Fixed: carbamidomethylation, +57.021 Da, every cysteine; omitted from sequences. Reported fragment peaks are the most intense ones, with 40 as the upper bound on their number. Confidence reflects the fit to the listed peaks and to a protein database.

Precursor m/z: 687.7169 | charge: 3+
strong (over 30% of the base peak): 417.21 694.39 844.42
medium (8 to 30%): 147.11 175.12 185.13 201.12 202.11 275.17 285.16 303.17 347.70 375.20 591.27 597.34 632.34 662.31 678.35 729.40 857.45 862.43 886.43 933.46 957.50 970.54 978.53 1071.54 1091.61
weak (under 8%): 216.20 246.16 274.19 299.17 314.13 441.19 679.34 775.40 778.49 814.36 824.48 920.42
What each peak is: 175.12 -> y1 +R, 274.19 -> y2 +V, 597.34 -> y5 +PPE, 299.17 -> y5²⁺, 694.39 -> y6 +P, 347.70 -> y6²⁺, 857.45 -> y7 +Y, 970.54 -> y8 +I, 314.13 -> b3 +DPT, 978.53 -> b10, 1091.61 -> b11 +I
Proposed peptides:
#1 DPTPSKPVVGIIYPPPEVR 0.90
Molecular formula: C96H153N23O27
Calculated mass: 2060.1306 Da
Share of listed intensity explained: 31%
Specificity: one end was not made by the enzyme
Order not fixed by the main ion series: D1-T3, P4-G10, P15-E17

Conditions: Organism of origin: Mus musculus. Experimental condition: strain: C57BL/6; material: jejunum enterocytes. Enzymatic digestion was performed using trypsin. Fragmentation = HCD.